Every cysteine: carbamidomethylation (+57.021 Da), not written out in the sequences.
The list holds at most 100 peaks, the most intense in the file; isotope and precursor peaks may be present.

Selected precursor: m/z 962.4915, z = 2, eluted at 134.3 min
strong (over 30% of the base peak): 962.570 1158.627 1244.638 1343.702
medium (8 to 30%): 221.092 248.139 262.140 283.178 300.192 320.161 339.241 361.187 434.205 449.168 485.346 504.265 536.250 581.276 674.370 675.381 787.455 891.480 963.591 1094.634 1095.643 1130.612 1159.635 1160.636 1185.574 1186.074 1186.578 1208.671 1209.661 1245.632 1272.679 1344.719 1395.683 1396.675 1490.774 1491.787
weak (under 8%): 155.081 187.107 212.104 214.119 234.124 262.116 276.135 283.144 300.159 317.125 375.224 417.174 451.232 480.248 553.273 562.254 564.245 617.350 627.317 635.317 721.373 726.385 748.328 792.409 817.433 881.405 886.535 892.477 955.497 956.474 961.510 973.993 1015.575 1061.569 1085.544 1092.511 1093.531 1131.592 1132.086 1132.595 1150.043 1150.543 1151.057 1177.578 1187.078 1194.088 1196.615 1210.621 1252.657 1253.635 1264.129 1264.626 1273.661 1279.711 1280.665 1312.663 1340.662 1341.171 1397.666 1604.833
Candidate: YGVNFVNDEVIGIELDK, 0.99
PTMs: none; Chemical formula: C87H134N20O29; Share of listed intensity explained: 29%; Backbone bonds with an ion: 14 of 16; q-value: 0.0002; Taxon: Aquifex aeolicus; Residues the ladder does not order: Y1-G2, D16-K17
Annotated peaks:
221.092 → b2
262.140 → y2
320.161 → b3
361.187 → int(VNF)
375.224 → y3
417.174 → b4-NH3
434.205 → b4
504.265 → y4
553.273 → a5
564.245 → b5-NH3
581.276 → b5
617.350 → y5
674.370 → y6
787.455 → y7
886.535 → y8
1015.575 → y9
1130.612 → y10
1244.638 → y11
1245.632 → y11+i
1343.702 → y12
1490.774 → y13
1491.787 → y13+i
1604.833 → y14

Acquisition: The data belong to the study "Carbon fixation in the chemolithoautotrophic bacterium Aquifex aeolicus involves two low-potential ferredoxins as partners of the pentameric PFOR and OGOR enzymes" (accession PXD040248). Sample: Aquifex aeolicus. Enzyme used for proteolysis: trypsin. Peptides were fragmented with HCD and the spectra were recorded on Q Exactive.